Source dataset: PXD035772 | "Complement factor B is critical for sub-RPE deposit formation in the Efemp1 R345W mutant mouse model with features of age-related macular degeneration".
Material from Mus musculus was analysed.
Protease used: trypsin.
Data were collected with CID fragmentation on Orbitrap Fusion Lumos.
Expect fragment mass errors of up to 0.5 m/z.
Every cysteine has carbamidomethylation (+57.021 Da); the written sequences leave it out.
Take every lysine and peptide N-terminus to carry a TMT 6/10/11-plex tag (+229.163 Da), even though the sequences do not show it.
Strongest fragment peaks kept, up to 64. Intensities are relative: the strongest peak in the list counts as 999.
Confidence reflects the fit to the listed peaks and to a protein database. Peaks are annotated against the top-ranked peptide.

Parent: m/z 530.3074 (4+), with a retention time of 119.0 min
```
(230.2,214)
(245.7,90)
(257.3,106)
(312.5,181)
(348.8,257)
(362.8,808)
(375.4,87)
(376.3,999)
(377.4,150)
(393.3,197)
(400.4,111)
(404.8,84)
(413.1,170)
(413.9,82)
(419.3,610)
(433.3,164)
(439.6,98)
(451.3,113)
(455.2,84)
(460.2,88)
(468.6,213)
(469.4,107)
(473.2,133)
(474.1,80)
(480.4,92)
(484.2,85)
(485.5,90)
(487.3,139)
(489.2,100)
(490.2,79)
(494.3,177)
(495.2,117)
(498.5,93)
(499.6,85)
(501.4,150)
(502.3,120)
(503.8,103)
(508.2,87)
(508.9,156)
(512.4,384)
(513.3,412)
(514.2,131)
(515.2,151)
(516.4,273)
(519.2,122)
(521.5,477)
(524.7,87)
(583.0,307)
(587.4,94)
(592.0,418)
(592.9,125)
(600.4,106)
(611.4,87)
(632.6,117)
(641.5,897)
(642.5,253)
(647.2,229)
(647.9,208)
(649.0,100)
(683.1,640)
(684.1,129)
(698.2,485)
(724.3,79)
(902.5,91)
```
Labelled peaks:
376.3 y1 +K
513.3 y2 +H
592.0 y8++
698.2 y10++ +LV
393.3 b1 +Y
587.4 b3 +PP
724.3 b4 +H
362.8 b4++
419.3 b5++ +L
583.0 b8++ +VEV
683.1 b10++ +EA
641.5 y3 or y9++
377.4 y1 M+1
514.2 y2 M+1
Top candidate: YPPHLVEVEAIQHK - confident
Formula: C93[13C]8H158N22[15N]2O25 | Calculated mass: 2117.2039 Da | Precursor error: -1.6 ppm | Bonds covered: 9 of 13 | Protein's organism: Mus musculus | Order taken from the database: E7-V8, E9-A10, I11-Q12